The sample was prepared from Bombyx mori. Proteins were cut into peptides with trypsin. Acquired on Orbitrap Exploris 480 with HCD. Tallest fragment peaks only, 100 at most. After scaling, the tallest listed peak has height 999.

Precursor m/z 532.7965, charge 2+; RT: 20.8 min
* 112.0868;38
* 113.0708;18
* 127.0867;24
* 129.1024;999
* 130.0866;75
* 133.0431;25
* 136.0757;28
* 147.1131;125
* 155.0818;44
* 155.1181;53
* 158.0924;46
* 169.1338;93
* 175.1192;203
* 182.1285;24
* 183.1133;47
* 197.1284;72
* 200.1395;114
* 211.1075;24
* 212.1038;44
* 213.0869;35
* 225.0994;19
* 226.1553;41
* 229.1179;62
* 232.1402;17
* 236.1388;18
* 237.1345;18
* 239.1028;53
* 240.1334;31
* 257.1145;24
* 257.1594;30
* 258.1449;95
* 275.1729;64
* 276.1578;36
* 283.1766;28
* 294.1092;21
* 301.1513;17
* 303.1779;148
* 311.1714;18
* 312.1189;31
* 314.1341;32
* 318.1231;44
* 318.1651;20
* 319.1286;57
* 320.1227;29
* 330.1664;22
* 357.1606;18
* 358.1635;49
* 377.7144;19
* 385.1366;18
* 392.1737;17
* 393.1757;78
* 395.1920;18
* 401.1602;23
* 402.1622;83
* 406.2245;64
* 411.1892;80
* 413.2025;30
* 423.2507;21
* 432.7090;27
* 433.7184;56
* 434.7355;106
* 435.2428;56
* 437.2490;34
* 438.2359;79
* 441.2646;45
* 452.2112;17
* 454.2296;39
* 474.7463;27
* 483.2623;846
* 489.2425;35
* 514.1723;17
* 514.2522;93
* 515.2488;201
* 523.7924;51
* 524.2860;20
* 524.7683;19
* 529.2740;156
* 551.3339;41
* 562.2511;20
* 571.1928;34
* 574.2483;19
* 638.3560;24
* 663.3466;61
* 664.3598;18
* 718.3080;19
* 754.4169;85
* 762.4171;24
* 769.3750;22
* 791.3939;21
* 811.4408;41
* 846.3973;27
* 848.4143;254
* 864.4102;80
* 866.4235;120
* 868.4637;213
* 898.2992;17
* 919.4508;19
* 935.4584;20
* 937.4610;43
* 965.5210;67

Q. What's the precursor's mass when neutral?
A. 1063.578 Da, where the mass equals 2 times (m/z − 1.00728).

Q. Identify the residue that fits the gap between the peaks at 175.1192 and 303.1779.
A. The observed gap, 128.0587, agrees with the residue mass of glutamine (Q), 128.0586.

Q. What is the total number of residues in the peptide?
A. A total of 10 residues.

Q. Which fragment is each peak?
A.
mz,ion
175.12,y1 +R
303.18,y2 +Q
529.27,y4 +PE
754.42,y6 +PK
377.71,y6^2+
811.44,y7 +G
406.22,y7^2+
868.46,y8 +G
434.74,y8^2+
965.52,y9 +P
483.26,y9^2+
197.13,b2 +VP
311.17,b4 +GG
762.42,b8
158.09,y1-NH3
474.75,y9-NH3^2+
236.14,b3-H2O
169.13,a2
226.16,a3
283.18,a4
523.79,prec-H2O^2+
524.29,prec-NH3^2+
212.10,internal-PGG
437.25,internal-PGGPK
112.09,R-NH3 immonium

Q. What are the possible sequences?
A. VPGGPKPEQR (99%)

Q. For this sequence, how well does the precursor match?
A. The expected m/z is 532.7960, making the error +0.9 ppm.

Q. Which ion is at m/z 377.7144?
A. It is y6^2+ at m/z 377.7144: the last 6 residues (PKPEQR), charge 2+.